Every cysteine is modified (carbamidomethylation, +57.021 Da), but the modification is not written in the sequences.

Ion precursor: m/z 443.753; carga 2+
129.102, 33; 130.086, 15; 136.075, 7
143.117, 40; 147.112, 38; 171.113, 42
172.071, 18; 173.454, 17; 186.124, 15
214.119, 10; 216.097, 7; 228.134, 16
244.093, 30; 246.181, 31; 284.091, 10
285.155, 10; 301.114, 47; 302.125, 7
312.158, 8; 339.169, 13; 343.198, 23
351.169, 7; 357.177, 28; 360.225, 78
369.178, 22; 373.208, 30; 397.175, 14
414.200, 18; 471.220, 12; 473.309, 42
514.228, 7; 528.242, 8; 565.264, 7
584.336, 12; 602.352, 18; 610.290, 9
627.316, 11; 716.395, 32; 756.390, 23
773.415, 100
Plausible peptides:
* LGNEINVK (prob. 0.99)
PTMs: none
Elemental formula: C38H67N11O13
Theoretical neutral mass: 885.4920 Da
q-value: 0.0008
Protein: Efflux transporter, RND family, MFP subunit (HMPREF0397_1743, D5REV8)
Location: 232-239
Ion assignments:
147.112,y1
246.181,y2
360.225,y3
473.309,y4
602.352,y5
716.395,y6
773.415,y7
171.113,b2
285.155,b3
414.200,b4
129.102,y1-H2O
130.086,y1-NH3
343.198,y3-NH3
584.336,y5-H2O
756.390,y7-NH3
397.175,b4-NH3
143.117,a2
172.071,internal GN
186.124,internal NV-CO
214.119,internal NV
216.097,internal NE-CO
228.134,internal IN
244.093,internal NE
301.114,internal GNE
339.169,internal NEI-H2O
357.177,internal NEI
471.220,internal NEIN

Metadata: Sample species: Fusobacterium nucleatum subsp. nucleatum ATCC 23726. Conditions of this sample: strain: ATCC 23726. The proteins had been digested by trypsin. MS2 spectra: HCD, acquired on Orbitrap Fusion.